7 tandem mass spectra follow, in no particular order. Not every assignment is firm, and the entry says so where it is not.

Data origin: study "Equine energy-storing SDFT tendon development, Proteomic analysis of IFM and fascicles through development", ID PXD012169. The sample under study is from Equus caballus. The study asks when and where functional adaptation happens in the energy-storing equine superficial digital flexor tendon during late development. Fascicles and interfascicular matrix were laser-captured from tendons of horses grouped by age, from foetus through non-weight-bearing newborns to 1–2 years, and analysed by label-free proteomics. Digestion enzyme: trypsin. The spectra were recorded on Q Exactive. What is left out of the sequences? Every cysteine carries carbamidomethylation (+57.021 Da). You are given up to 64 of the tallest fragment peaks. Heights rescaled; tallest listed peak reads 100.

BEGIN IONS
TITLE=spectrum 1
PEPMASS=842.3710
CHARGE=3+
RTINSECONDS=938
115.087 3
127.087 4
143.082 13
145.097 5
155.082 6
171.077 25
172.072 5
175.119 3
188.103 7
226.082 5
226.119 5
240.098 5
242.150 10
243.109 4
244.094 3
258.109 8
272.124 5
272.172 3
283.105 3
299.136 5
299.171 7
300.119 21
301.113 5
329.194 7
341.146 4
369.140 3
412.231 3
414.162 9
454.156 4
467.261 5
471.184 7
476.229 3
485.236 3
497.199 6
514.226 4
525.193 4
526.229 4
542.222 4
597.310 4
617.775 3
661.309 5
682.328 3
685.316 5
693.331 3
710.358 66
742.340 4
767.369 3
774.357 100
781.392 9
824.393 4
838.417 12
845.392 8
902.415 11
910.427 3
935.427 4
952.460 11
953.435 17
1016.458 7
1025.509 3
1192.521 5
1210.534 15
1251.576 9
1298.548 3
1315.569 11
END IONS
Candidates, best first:
* GDAGP[+15.9949]AGPKGEP[+15.9949]GSP[+15.9949]GENGAP[+15.9949]GQM[+15.9949]GPR (prob. 70%)
* anything else (prob. 30%)
Precursor neutral mass: 2524.091 Da
Ions assigned:
127.087  internal GP-CO
143.082  internal GP[+15.9949]-CO
155.082  internal GP
171.077  internal GP[+15.9949]
172.072  internal NG
175.119  y1+
226.082  b3-H2O+
226.119  internal AGP
240.098  internal P[+15.9949]GS-H2O
243.109  internal NGA
244.094  b3+
258.109  internal P[+15.9949]GS
272.172  y2+
283.105  b4-H2O+
299.136  internal P[+15.9949]GQ
300.119  internal GEP[+15.9949]
301.113  b4+
329.194  y3+
412.231  y4-CH4SO+
414.162  b5+
467.261  internal P[+15.9949]AGPK
471.184  internal P[+15.9949]GENG
476.229  y4+
514.226  a7+
542.222  b7+
597.310  y6-CH4SO+
661.309  y6+
710.358  y7-CH4SO+
767.369  b9+
774.357  y7+
781.392  y8-CH4SO+
824.393  b10+
838.417  y9-CH4SO+
845.392  y8+
902.415  y9+
935.427  b11-H2O+
952.460  y10-CH4SO+
953.435  b11+
1016.458  y10+
1192.521  b14-H2O+
1210.534  b14+
1251.576  y13-CH4SO+
1298.548  y13-NH3+
1315.569  y13+

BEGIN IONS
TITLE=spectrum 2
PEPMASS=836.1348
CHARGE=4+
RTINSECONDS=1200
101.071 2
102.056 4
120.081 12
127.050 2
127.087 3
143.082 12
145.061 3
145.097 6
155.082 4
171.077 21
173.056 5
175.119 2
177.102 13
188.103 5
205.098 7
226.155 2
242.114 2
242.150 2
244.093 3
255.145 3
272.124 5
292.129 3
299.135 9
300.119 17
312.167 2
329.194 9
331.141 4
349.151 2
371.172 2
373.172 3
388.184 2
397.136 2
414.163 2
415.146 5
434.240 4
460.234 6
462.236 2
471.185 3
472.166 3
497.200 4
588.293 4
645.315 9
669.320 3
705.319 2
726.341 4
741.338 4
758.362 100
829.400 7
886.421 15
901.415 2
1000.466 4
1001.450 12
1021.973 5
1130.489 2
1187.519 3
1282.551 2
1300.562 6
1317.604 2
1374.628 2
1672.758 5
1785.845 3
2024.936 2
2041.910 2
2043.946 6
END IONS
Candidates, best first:
* GFSGLDGAKGDAGP[+15.9949]AGPKGEP[+15.9949]GSP[+15.9949]GENGAP[+15.9949]GQMGPR (prob. 60%)
* anything else (prob. 40%)
Precursor neutral mass: 3340.510 Da
Ions assigned:
101.071  immonium Q
102.056  immonium E
120.081  immonium F
127.050  internal SG-H2O
127.087  internal GP-CO
143.082  internal GP[+15.9949]-CO
145.061  internal SG
155.082  internal GP
171.077  internal GP[+15.9949]
173.056  internal DG
175.119  y1+
177.102  a2+
205.098  b2+
226.155  internal PK
242.114  internal AGP[+15.9949]
244.093  internal EN
255.145  y2-NH3+
292.129  b3+
299.135  internal P[+15.9949]GQ
300.119  internal GEP[+15.9949]
312.167  y3-NH3+
329.194  y3+
331.141  b4-H2O+
349.151  b4+
371.172  y7-NH3++
373.172  internal SGLD
414.163  internal P[+15.9949]GEN
434.240  a5+
460.234  y4+
462.236  b5+
471.185  internal P[+15.9949]GENG
588.293  y5+
645.315  y6+
705.319  b8+
741.338  y7-NH3+
758.362  y7+
829.400  y8+
886.421  y9+
1000.466  y10+
1021.973  b23++
1282.551  y13-NH3+
1317.604  b15+
1374.628  b16+
1785.845  b20+

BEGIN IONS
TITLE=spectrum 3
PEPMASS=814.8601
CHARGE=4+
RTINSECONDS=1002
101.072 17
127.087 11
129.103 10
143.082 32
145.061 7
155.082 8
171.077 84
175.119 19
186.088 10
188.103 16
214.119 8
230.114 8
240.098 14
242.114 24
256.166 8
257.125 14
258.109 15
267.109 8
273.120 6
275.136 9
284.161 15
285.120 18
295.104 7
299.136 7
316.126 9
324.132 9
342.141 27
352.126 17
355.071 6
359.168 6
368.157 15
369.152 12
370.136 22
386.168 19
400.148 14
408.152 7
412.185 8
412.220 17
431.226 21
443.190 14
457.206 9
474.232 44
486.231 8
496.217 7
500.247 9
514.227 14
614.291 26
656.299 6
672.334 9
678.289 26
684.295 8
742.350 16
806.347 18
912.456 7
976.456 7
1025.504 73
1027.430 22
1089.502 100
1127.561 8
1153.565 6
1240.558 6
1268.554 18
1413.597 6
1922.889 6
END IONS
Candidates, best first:
* GSNGAP[+15.9949]GNDGAKGDAGAP[+15.9949]GAP[+15.9949]GSQGAP[+15.9949]GLQGM[+15.9949]P[+15.9949]GER (prob. 30%)
* anything else (prob. 70%)
Precursor neutral mass: 3255.411 Da
Ions assigned:
101.072  immonium Q
145.061  b2+
175.119  y1+
240.098  internal P[+15.9949]GS-H2O
242.114  internal GAP[+15.9949]
257.125  internal QGA
258.109  internal P[+15.9949]GS
273.120  internal GSQ
284.161  internal P[+15.9949]GL
285.120  internal P[+15.9949]GN
299.136  internal GAP[+15.9949]G
316.126  b4+
369.152  b5-H2O+
370.136  b5-NH3+
386.168  internal P[+15.9949]GSQ
400.148  internal P[+15.9949]GND
412.185  internal P[+15.9949]GAP[+15.9949]G
412.220  internal P[+15.9949]GLQ
443.190  internal P[+15.9949]GSQG
457.206  y4-NH3+
474.232  y4+
514.227  internal P[+15.9949]GSQGA
614.291  y6-CH4SO+
678.289  y6+
742.350  y7-CH4SO+
806.347  y7+
912.456  y9-CH4SO+
976.456  y9+
1025.504  y10-CH4SO+
1089.502  y10+
1153.565  y12-CH4SO+
1413.597  b17+

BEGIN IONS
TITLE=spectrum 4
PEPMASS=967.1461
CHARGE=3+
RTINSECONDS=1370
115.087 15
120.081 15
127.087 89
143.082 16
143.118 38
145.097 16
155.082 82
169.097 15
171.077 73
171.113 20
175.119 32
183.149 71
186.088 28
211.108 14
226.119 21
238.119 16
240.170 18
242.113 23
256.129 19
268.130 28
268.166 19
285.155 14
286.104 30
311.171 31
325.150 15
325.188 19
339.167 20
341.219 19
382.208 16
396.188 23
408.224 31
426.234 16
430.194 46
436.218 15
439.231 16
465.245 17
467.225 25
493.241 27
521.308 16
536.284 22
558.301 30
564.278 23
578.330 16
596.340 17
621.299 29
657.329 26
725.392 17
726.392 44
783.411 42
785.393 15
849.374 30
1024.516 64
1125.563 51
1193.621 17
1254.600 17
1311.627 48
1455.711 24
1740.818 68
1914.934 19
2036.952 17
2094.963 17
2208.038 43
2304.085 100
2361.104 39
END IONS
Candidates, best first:
* GLTGPIGPP[+15.9949]GP[+15.9949]AGAP[+15.9949]GDKGETGPSGPAGPTGAR (prob. 20%)
* GLTGPIGP[+15.9949]P[+15.9949]GPAGAP[+15.9949]GDKGETGPSGPAGPTGAR (prob. 15%)
* anything else (prob. 65%)
Precursor neutral mass: 2898.416 Da
Ions assigned under the best match:
143.118  a2+
171.113  b2+
175.119  y1+
226.119  internal GPA
238.119  internal TGP-H2O
242.113  internal GP[+15.9949]A
256.129  internal TGP
268.130  internal GPP[+15.9949]
268.166  internal GPI
286.104  internal P[+15.9949]GD
311.171  b4-H2O+
325.150  internal GPP[+15.9949]G
325.188  internal GPIG
339.167  internal PSGP
408.224  b5-H2O+
426.234  b5+
430.194  internal DKGE
467.225  internal PSGPAG
521.308  b6-H2O+
558.301  y6+
578.330  b7-H2O+
596.340  b7+
726.392  y8+
783.411  y9+
1024.516  y12+
1125.563  y13+
1254.600  y14+
1311.627  y15+
1914.934  b22-H2O+
2036.952  y23+
2304.085  y26+
2361.104  y27+

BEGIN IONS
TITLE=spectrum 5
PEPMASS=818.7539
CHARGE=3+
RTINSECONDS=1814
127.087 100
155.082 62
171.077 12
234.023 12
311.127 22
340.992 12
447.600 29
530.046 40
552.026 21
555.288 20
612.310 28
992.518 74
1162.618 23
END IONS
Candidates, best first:
* GPP[+15.9949]GSAGAPGKDGLNGLP[+15.9949]GPIGPP[+15.9949]GP[+15.9949]R (prob. 10%)
* GPP[+15.9949]GSAGAPGKDGLNGLP[+15.9949]GPIGP[+15.9949]P[+15.9949]GPR (prob. 10%)
* GPPGSAGAP[+15.9949]GKDGLNGLP[+15.9949]GPIGP[+15.9949]P[+15.9949]GPR (prob. 10%)
* GPPGSAGAP[+15.9949]GKDGLNGLP[+15.9949]GPIGPP[+15.9949]GP[+15.9949]R (prob. 10%)
* anything else (prob. 60%)
Precursor neutral mass: 2453.240 Da
Ions assigned under the best match:
127.087  a2+
155.082  b2+
171.077  internal P[+15.9949]G
555.288  y5+
612.310  y6+
992.518  y10+
1162.618  y12+

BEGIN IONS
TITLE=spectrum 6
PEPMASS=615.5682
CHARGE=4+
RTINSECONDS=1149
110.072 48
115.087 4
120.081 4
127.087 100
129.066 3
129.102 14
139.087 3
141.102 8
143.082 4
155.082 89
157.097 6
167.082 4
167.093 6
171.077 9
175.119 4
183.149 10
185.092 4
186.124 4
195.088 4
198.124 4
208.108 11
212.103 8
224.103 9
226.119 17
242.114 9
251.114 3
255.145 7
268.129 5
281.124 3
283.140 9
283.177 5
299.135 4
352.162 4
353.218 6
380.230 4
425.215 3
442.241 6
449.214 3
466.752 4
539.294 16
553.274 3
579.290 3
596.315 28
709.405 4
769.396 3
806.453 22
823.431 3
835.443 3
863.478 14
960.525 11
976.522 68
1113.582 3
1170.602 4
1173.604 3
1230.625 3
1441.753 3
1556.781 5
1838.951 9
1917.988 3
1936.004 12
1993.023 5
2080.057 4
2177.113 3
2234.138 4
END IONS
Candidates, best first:
* GPAGPSGPPGKDGTLGHP[+15.9949]GPIGPP[+15.9949]GPR (prob. 75%)
* anything else (prob. 25%)
Precursor neutral mass: 2458.244 Da
Ions assigned:
110.072  immonium H
127.087  a2+
129.066  internal AG
143.082  internal P[+15.9949]G-CO
155.082  b2+
157.097  internal PS-CO
167.082  internal PS-H2O
167.093  internal GH-CO
171.077  internal P[+15.9949]G
175.119  y1+
185.092  internal PS
186.124  internal GK
195.088  internal GH
198.124  a3+
208.108  b3-H2O+
224.103  internal GPS-H2O
226.119  b3+
242.114  internal GPS
251.114  internal HP[+15.9949]
255.145  y2-NH3+
268.129  internal P[+15.9949]GP
283.140  b4+
283.177  internal PGK
299.135  internal GPSG
380.230  internal PPGK
425.215  y4-NH3+
442.241  y4+
449.214  b6-H2O+
539.294  y5+
579.290  y6-NH3+
596.315  y6+
709.405  y7+
806.453  y8+
863.478  y9+
976.522  y10+
1113.582  y11+
1170.602  y12+
1441.753  y15+
1556.781  y16+
1838.951  y19+
1917.988  y20-H2O+
1936.004  y20+
1993.023  y21+
2080.057  y22+
2177.113  y23+
2234.138  y24+

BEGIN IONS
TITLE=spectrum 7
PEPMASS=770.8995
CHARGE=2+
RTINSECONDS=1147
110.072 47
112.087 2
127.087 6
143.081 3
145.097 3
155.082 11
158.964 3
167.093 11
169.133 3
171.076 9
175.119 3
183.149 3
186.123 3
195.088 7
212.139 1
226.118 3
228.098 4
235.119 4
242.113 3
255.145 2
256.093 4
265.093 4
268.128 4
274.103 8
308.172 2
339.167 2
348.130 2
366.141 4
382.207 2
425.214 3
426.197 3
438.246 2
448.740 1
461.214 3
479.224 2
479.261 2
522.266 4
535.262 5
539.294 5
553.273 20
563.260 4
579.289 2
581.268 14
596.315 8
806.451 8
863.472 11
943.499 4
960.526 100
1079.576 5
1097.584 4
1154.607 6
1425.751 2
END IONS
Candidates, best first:
* DGTLGHPGPIGPP[+15.9949]GPR (prob. 70%)
* anything else (prob. 30%)
Precursor neutral mass: 1539.784 Da
Ions assigned:
110.072  immonium H
112.087  immonium R-NH3
127.087  internal PG-CO
143.081  internal P[+15.9949]G-CO
155.082  internal PG
167.093  internal GH-CO
171.076  internal P[+15.9949]G
175.119  y1+
195.088  internal GH
235.119  internal HP
255.145  y2-NH3+
256.093  b3-H2O+
268.128  internal GPP[+15.9949]
274.103  b3+
308.172  internal LGH
425.214  y4-NH3+
426.197  b5-H2O+
522.266  y5-NH3+
539.294  y5+
553.273  a6+
563.260  b6-H2O+
579.289  y6-NH3+
581.268  b6+
596.315  y6+
806.451  y8+
863.472  y9+
943.499  y10-NH3+
960.526  y10+
1097.584  y11+
1154.607  y12+
1425.751  y15+